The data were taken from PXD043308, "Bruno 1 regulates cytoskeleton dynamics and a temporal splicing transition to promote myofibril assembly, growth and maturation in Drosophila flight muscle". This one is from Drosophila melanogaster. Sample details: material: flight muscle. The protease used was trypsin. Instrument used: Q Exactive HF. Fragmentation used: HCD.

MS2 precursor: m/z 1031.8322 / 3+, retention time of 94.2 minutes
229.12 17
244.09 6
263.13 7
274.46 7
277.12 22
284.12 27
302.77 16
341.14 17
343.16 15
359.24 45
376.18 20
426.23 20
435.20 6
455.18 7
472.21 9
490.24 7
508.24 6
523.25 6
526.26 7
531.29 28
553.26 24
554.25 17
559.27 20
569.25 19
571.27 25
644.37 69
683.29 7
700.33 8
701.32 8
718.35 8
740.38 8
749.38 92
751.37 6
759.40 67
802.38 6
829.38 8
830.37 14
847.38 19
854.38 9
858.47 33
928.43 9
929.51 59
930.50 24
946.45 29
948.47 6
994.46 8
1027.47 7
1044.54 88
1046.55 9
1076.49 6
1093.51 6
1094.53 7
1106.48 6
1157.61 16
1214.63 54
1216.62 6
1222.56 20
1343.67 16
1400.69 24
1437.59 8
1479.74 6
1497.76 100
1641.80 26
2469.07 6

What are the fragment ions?
359.24 [y3 +ALR] | 531.29 [y5 +GD] | 644.37 [y6 +L] | 759.40 [y7 +D] | 858.47 [y8 +V] | 929.51 [y9 +A] | 1044.54 [y10 +D] | 1157.61 [y11 +I] | 1214.63 [y12 +G] | 1343.67 [y13 +E] | 1400.69 [y14 +G] | 1497.76 [y15 +P] | 749.38 [y15^2+] | 1641.80 [y17 +GS] | 229.12 [b2 +EV] | 472.21 [b4 +EN] | 571.27 [b5 +V] | 700.33 [b6 +E] | 847.38 [b7 +F] | 946.45 [b8 +V] | 1093.51 [b9 +F] | 1222.56 [b10 +E] | 1479.74 [y15-H2O] | 740.38 [y15-H2O^2+] | 455.18 [b4-NH3] | 553.26 [b5-H2O] | 554.25 [b5-NH3] | 683.29 [b6-NH3] | 829.38 [b7-H2O] | 830.37 [b7-NH3] | 928.43 [b8-H2O] | 1076.49 [b9-NH3] | 244.09 [internal EN] | 277.12 [internal EF] | 284.12 [internal PGE] | 341.14 [internal PGEG] | 343.16 [internal VEN] | 376.18 [internal VEF] | 523.25 [internal EFVF] | 569.25 [internal PGEGID] | 1094.53 [b9 isotope]

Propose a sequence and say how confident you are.
- EVENVEFVFEVMGSPGEGIDAVDLGDALR 0.99